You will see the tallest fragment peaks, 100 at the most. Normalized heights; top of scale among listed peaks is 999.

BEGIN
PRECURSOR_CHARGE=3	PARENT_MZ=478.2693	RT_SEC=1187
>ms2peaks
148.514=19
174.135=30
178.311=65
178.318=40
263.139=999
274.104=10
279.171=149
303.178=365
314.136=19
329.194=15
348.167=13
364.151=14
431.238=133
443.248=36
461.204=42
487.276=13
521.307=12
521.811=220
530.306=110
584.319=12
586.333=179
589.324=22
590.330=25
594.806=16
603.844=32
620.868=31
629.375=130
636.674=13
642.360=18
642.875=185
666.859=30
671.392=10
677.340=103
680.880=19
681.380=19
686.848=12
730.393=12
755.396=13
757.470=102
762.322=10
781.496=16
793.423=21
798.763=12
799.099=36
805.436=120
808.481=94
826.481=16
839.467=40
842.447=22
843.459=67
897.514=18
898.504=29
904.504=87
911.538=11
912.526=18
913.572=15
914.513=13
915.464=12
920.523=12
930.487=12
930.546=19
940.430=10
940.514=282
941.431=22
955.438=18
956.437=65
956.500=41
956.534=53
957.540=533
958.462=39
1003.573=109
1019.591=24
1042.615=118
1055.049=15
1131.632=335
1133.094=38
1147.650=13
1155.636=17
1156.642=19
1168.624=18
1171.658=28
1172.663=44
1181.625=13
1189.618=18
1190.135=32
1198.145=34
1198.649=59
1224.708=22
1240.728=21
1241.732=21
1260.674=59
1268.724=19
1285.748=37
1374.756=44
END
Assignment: REQVVKREELF
Estimated probability: 99%
PTMs: none; Elemental formula: C63H105N19O19; Calculated monoisotopic mass: 1431.7834 Da; Explained intensity: 42%; From protein: Aldo-keto reductase family 1 member B1 (AKR1B1, P15121); Location: 64-74; Measured neutral mass: 1431.786 Da; Order not shown by the fragments: none
Fragment assignments: 174.14 c1; 279.17 y2; 303.18 c2; 431.24 c3; 521.81 c8 2+; 530.31 c4; 586.33 c9 2+; 629.38 c5; 642.88 c10 2+; 677.34 z5; 757.47 c6; 805.44 z6; 904.50 z7; 913.57 c7; 920.52 y7; 1003.57 z8; 1019.59 y8; 1042.62 c8; 1131.63 z9; 1147.65 y9; 1171.66 c9; 1260.67 z10

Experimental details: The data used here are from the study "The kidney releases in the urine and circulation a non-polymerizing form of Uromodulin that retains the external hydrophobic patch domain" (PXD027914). Species sampled: Homo sapiens. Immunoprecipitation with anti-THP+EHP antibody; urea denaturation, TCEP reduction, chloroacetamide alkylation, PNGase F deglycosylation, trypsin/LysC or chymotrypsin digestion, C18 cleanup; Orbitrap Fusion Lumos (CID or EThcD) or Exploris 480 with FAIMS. Sample details: method: Orbitrap Fusion Lumos, chymotrypsin digest, EThcD. Enzyme: chymotrypsin. The fragmentation method was EThcD.